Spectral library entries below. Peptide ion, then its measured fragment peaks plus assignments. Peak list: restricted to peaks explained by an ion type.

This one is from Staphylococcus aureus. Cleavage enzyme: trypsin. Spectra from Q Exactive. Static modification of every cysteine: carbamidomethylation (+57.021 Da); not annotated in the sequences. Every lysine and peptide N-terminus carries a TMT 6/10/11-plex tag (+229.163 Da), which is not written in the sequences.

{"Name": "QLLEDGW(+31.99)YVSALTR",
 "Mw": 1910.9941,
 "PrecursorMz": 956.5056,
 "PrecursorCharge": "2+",
 "peaks": [[112.0872, 50, "Imm-R-17"], [136.0757, 280, "Imm-Y"], [158.0925, 67, "y1-17"], [175.1190, 354, "y1"], [215.1391, 43, "int. LT"], [230.1702, 673, "tag ion"], [240.1343, 108, "int. VSA-18"], [258.1447, 57, "int. VSA"], [259.1395, 122, "y2-17"], [276.1666, 68, "y2"], [330.2337, 337, "a1"], [358.2285, 925, "b1"], [372.2239, 49, "y3-17"], [389.2505, 57, "y3"], [391.1245, 51, "int. DGW(+31.99)"], [443.3178, 138, "a2"], [460.2881, 71, "y4"], [471.3128, 575, "b2"], [547.3201, 109, "y5"], [556.4018, 55, "a3"], [584.3971, 330, "b3"], [646.3890, 58, "y6"], [685.4443, 47, "a4"], [713.4395, 264, "b4"], [809.4514, 79, "y7"], [828.4664, 488, "b5"], [857.4929, 194, "a6"], [885.4876, 74, "b6"], [1010.4945, 619, "y8-17"], [1066.5328, 40, "y9-18"], [1075.5648, 67, "a7"], [1084.5417, 999, "y9"], [1103.5566, 450, "b7"], [1199.5713, 270, "y10"], [1238.6251, 68, "a8"], [1266.6211, 201, "b8"], [1310.6021, 46, "y11-18"], [1328.6116, 288, "y11"], [1365.6886, 103, "b9"], [1434.7134, 52, "b10-18"], [1441.6963, 334, "y12"], [1452.7206, 59, "b10"], [1523.7556, 44, "b11"], [1554.7802, 337, "y13"]]}
Confidence in the match: fairly high